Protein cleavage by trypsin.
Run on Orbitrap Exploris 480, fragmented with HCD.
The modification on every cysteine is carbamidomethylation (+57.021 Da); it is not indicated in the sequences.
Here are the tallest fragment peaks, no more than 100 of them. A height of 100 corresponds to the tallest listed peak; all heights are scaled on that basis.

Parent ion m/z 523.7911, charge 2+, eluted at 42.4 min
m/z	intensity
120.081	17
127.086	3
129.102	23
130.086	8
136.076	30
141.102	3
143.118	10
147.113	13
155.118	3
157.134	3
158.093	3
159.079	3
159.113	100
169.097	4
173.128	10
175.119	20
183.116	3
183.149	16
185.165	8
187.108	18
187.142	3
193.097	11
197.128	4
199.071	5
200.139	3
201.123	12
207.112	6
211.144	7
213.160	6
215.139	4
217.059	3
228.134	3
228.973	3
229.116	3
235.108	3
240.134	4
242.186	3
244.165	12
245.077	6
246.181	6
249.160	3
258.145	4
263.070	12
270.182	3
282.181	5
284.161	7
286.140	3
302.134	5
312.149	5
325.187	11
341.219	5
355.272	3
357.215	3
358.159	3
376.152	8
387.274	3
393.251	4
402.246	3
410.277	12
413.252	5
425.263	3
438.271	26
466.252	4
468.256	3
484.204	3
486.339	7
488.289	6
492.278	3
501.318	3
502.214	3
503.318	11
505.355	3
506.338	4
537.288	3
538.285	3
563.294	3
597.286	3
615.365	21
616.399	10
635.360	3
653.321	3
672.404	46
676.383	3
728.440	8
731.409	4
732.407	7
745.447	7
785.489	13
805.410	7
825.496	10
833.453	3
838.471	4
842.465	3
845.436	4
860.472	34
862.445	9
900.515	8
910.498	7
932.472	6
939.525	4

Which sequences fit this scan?
SVDEIGSLVK, 99%

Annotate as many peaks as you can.
129.102: y1-H2O+, 130.086: y1-NH3+, 147.113: y1+, 159.113: a2+, 169.097: b2-H2O+, 187.108: b2+, 240.134: int(IGS-H2O), 246.181: y2+, 258.145: int(IGS), 302.134: b3+, 357.215: int(GSLV), 358.159: int(DEI), 503.318: y5+, 616.399: y6+, 745.447: y7+, 842.465: y8-H2O+, 860.472: y8+

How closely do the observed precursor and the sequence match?
From the calculated m/z, 523.7900, an error of +2.0 ppm follows.

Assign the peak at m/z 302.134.
The peak at m/z 302.134 comes from b3+, that is, the first 3 residues (SVD), charge 1+.

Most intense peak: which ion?
The m/z 159.113 peak is a2+, meaning the first 2 residues (SV), charge 1+, minus CO.